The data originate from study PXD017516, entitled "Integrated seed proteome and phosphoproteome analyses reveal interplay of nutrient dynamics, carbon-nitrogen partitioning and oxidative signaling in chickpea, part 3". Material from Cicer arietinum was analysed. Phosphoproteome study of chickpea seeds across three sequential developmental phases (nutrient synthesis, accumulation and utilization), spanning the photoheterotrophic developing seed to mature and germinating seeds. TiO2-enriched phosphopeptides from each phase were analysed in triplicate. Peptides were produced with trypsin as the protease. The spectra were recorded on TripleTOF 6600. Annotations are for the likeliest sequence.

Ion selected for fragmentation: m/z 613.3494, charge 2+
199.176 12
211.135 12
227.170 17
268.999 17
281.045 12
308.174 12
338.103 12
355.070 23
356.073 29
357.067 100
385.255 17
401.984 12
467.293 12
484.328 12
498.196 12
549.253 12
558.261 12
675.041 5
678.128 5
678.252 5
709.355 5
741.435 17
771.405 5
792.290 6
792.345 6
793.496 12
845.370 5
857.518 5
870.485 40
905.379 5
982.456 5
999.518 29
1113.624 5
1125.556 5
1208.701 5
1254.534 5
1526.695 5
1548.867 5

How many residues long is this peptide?
It contains 10 residues.

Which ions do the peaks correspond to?
y3 at 385.255; y4 at 484.328; y6 at 741.435; y7 at 870.485; y8 at 999.518; y4-NH3 at 467.293

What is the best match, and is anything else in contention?
LIEEWAVPLR, confident

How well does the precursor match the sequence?
The calculated m/z equals 613.3506; accordingly, the error equals -2.0 ppm.